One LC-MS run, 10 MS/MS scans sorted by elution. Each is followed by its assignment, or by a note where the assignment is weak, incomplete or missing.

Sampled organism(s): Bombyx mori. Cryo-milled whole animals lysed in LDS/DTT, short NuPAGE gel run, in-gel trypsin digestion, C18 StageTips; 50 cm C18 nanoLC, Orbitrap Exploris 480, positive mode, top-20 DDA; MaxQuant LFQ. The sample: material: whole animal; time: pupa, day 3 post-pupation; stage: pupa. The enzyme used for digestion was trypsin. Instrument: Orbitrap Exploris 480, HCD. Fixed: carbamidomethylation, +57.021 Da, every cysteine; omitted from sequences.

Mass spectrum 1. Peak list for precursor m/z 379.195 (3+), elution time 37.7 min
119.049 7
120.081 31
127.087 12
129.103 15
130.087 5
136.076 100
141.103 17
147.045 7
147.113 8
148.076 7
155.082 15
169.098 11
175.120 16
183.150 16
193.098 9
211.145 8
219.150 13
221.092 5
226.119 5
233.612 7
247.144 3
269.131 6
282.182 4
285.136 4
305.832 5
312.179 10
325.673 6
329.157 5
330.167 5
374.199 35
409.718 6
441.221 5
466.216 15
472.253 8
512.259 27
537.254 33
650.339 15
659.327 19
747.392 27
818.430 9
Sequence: YGPAPLAHD(-18.01)GR, 0.85
Protein match: Putative cuticle protein (BmorCPH30, C0H6I7)
Annotation:
- internal GP-CO, 127.087
- immonium Y, 136.076
- internal PA-CO, 141.103
- internal GP, 155.082
- internal PA, 169.098
- y_1+, 175.120
- internal PL-CO, 183.150
- a_2+, 193.098
- internal PL, 211.145
- b_2+, 221.092
- internal GPA, 226.119
- y_4++, 233.612
- y_5++, 269.131
- internal APL, 282.182
- y_9+++, 305.832
- y_6++, 325.673
- y_3+, 329.157
- y_7++, 374.199
- y_8++, 409.718
- y_4+, 466.216
- y_5+, 537.254
- y_6+, 650.339
- y_7+, 747.392
- y_8+, 818.430

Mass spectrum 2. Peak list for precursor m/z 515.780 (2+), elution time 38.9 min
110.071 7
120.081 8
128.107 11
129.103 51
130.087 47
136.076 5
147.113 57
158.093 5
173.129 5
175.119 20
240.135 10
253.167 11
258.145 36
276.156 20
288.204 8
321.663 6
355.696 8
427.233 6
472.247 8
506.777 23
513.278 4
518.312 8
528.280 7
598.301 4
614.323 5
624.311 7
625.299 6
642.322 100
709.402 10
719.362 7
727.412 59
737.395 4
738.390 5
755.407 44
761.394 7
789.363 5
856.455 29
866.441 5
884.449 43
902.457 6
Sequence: (+42.01)-IRDTNIEK, 0.85
Annotation:
- a_1+, 128.107
- y_1-H2O+, 129.103
- y_1-NH3+, 130.087
- y_1+, 147.113
- y_2-H2O+, 258.145
- y_2+, 276.156
- b_5++, 321.663
- b_3+, 427.233
- parent-H2O++, 506.777
- b_4+, 528.280
- a_5+, 614.323
- b_5-H2O+, 624.311
- b_5-NH3+, 625.299
- b_5+, 642.322
- y_6+, 719.362
- a_6+, 727.412
- b_6-H2O+, 737.395
- b_6+, 755.407
- a_7+, 856.455
- b_7-H2O+, 866.441
- b_7+, 884.449

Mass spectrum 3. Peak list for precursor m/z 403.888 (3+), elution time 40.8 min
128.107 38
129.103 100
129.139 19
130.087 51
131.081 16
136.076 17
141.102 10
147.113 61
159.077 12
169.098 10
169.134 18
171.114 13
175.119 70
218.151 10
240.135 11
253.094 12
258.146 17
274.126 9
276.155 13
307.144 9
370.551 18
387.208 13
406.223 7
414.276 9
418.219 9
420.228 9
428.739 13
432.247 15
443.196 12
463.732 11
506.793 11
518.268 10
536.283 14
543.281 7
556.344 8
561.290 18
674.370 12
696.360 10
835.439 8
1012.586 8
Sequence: (+42.01)-LKDHLEGVEK, 0.85
Protein match: Stathmin (692907, A0A8R2C7C4)
Annotation:
- a_1+, 128.107
- y_1-H2O+, 129.103
- y_1-NH3+, 130.087
- y_1+, 147.113
- y_2-H2O+, 258.146
- y_2+, 276.155
- y_7++, 406.223
- b_7++, 418.219
- y_4+, 432.247
- y_8++, 463.732
- b_4-H2O+, 518.268
- b_4+, 536.283
- y_5-H2O+, 543.281
- y_5+, 561.290
- y_6+, 674.370
- b_7+, 835.439

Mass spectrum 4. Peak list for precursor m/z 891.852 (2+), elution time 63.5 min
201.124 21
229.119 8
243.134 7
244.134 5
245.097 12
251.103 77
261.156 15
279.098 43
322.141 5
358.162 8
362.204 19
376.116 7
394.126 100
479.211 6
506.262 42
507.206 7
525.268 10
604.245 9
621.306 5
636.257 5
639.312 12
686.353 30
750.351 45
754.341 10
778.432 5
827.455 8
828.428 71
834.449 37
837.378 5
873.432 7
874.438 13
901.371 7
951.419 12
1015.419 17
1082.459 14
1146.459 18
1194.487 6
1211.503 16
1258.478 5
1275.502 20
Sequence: DYDIEMNM(+15.99)DNYTNK selected as M+1, 0.99
Annotation:
- internal DI-CO, 201.124
- internal DI, 229.119
- internal IE, 243.134
- a_2+, 251.103
- y_2+, 261.156
- b_2+, 279.098
- internal DIE, 358.162
- y_3+, 362.204
- b_3-H2O+, 376.116
- b_3+, 394.126
- b_4+, 507.206
- y_4+, 525.268
- y_5-H2O+, 621.306
- b_5+, 636.257
- y_5+, 639.312
- y_6+, 754.341
- y_7-CH4SO+, 837.378
- y_7+, 901.371
- y_8-CH4SO+, 951.419
- y_8+, 1015.419
- y_9-CH4SO+, 1082.459
- y_9+, 1146.459
- y_10-CH4SO+, 1211.503
- y_10-NH3+, 1258.478
- y_10+, 1275.502

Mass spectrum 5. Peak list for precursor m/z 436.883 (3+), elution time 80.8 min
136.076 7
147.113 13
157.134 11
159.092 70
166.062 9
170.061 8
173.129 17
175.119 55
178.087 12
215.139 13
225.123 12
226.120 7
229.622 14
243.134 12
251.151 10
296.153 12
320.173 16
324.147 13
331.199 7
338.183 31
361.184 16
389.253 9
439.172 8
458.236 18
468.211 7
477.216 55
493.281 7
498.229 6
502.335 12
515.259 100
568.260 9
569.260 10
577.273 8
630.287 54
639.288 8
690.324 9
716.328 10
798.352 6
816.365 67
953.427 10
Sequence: (+42.01)-ISIHWDGPADR, 0.90
Annotation:
- immonium W, 159.092
- y_1+, 175.119
- a_2+, 215.139
- b_2-H2O+, 225.123
- internal GPA, 226.120
- y_4++, 229.622
- b_2+, 243.134
- internal IH, 251.151
- internal HW-CO, 296.153
- internal SIH-H2O, 320.173
- internal HW, 324.147
- internal SIH, 338.183
- y_3+, 361.184
- internal HWD, 439.172
- y_4+, 458.236
- y_8-H2O++, 468.211
- y_8++, 477.216
- b_4+, 493.281
- y_5-NH3+, 498.229
- y_5+, 515.259
- y_10++, 577.273
- y_6+, 630.287
- y_7-H2O+, 798.352
- y_7+, 816.365
- y_8+, 953.427

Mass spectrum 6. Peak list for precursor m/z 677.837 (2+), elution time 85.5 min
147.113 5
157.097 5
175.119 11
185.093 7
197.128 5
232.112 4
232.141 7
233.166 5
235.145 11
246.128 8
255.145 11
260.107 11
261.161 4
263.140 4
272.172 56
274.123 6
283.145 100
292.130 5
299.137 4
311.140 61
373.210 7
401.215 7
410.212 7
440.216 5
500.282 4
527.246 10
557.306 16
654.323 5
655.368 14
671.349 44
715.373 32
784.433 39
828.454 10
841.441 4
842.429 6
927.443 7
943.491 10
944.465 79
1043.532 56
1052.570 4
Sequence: FYVCLNGVEPR selected as M+1, 0.99
Protein match: Chitin-binding type-2 domain-containing protein (101739926, A0A8R2AIH9)
Annotation:
- internal GV, 157.097
- y_1+, 175.119
- internal VC-CO, 232.112
- internal YV-CO, 235.145
- internal CL-CO, 246.128
- y_2-NH3+, 255.145
- internal VC, 260.107
- internal YV, 263.140
- y_2+, 272.172
- internal CL, 274.123
- a_2+, 283.145
- b_2+, 311.140
- y_3+, 401.215
- b_3+, 410.212
- y_4+, 500.282
- y_5+, 557.306
- y_6-NH3+, 654.323
- y_6+, 671.349
- y_7+, 784.433
- y_8-NH3+, 927.443
- y_8+, 944.465
- y_9+, 1043.532

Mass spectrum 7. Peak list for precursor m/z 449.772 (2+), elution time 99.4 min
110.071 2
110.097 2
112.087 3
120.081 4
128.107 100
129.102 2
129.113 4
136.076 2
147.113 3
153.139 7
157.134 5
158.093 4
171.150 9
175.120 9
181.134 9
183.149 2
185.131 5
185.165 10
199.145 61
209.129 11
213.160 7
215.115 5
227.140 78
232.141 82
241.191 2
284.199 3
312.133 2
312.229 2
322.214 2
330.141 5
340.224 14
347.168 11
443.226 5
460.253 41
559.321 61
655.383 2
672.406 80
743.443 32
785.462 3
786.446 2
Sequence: (+42.01)-LALVLDGR, 0.85
Annotation:
- immonium R-NH3, 112.087
- a_1+, 128.107
- immonium R, 129.113
- internal AL-CO, 157.134
- y_1-NH3+, 158.093
- y_1+, 175.120
- internal AL, 185.131
- internal LV-CO, 185.165
- a_2+, 199.145
- b_2-H2O+, 209.129
- internal LV, 213.160
- y_2-NH3+, 215.115
- b_2+, 227.140
- y_2+, 232.141
- internal ALV, 284.199
- a_3+, 312.229
- b_3-H2O+, 322.214
- y_3-NH3+, 330.141
- b_3+, 340.224
- y_3+, 347.168
- y_4-NH3+, 443.226
- y_4+, 460.253
- y_5+, 559.321
- y_6-NH3+, 655.383
- y_6+, 672.406
- y_7+, 743.443

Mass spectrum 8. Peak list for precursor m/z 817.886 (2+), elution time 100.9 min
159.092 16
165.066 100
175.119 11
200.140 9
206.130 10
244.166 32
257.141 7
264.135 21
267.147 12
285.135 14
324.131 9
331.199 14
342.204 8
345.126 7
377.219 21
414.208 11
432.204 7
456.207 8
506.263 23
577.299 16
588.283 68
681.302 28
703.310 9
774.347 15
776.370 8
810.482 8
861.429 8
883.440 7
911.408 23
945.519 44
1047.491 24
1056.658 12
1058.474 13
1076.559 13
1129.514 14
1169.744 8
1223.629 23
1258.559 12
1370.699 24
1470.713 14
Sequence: unassigned

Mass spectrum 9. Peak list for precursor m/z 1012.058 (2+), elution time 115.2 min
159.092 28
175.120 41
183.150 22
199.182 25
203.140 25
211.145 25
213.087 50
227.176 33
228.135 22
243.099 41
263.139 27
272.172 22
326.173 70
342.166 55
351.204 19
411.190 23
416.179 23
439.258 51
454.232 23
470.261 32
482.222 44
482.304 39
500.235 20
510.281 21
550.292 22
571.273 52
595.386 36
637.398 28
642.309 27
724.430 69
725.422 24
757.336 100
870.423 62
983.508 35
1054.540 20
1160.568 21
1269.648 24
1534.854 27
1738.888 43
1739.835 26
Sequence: (+42.01)-EAVSAAADLLATVQPDLIIA, 0.90
Protein match: 26S proteasome non-ATPase regulatory subunit 13 (693113, Q2F5J1)
Annotation:
- y_2+, 203.140
- b_2+, 243.099
- internal PDL, 326.173
- b_3+, 342.166
- b_4-H2O+, 411.190
- internal PDLI, 439.258
- internal QPDL, 454.232
- b_5-H2O+, 482.222
- b_5+, 500.235
- b_6+, 571.273
- b_7+, 642.309
- b_8+, 757.336
- b_9+, 870.423
- b_10+, 983.508
- b_11+, 1054.540

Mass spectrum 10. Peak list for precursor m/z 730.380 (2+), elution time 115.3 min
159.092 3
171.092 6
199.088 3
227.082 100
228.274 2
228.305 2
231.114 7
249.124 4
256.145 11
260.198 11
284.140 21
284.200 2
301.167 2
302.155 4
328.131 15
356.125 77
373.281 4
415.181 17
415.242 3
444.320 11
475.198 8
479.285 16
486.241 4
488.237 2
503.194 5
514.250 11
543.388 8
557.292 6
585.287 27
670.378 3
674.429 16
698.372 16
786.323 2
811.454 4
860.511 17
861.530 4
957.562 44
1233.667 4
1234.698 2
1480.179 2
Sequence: unassigned